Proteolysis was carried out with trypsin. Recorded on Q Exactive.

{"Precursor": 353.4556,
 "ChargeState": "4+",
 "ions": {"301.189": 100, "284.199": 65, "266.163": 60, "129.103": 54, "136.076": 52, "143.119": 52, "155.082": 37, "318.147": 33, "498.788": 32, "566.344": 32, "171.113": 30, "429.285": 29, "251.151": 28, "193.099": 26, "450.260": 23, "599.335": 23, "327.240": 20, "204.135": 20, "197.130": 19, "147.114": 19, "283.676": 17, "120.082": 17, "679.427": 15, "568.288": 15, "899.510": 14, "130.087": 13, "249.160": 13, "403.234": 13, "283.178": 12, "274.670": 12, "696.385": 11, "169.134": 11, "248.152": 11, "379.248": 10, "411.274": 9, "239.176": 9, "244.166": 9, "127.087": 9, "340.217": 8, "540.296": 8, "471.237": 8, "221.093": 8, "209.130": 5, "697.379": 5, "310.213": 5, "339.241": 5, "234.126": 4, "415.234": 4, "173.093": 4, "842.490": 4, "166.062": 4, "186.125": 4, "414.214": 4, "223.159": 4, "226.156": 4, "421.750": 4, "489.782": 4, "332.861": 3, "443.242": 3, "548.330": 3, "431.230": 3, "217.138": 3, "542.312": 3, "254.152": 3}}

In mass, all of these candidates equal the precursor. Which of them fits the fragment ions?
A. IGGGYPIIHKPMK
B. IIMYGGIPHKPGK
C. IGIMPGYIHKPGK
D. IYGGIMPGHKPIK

Pick C, IGIMPGYIHKPGK.

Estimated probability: 0.99
Fragment assignments: y3 = 301.19 | b3 = 284.20 | int HK = 266.16 | y1-H2O = 129.10 | imm(Y) = 136.08 | a2 = 143.12 | int PG = 155.08 | int PGY = 318.15 | y9^2 = 498.79 | y5 = 566.34 | b2 = 171.11 | y4 = 429.29 | int IH = 251.15 | int GY-CO = 193.10 | y8^2 = 450.26 | y2 = 204.14 | y1 = 147.11 | y5^2 = 283.68 | y6 = 679.43 | int PGYIH = 568.29 | y8 = 899.51 | y1-NH3 = 130.09 | b11^3 = 403.23 | y3-H2O = 283.18 | int PGYIHK = 696.39 | int IHK = 379.25 | y4-H2O = 411.27 | int PG-CO = 127.09 | y6^2 = 340.22 | int GYIH = 471.24 | int GY = 221.09 | b4 = 415.23 | y7 = 842.49 | y2-H2O = 186.13 | int YIH = 414.21 | int KP = 226.16 | y7^2 = 421.75 | y9^3 = 332.86 | int PGYI = 431.23 | int YIHK = 542.31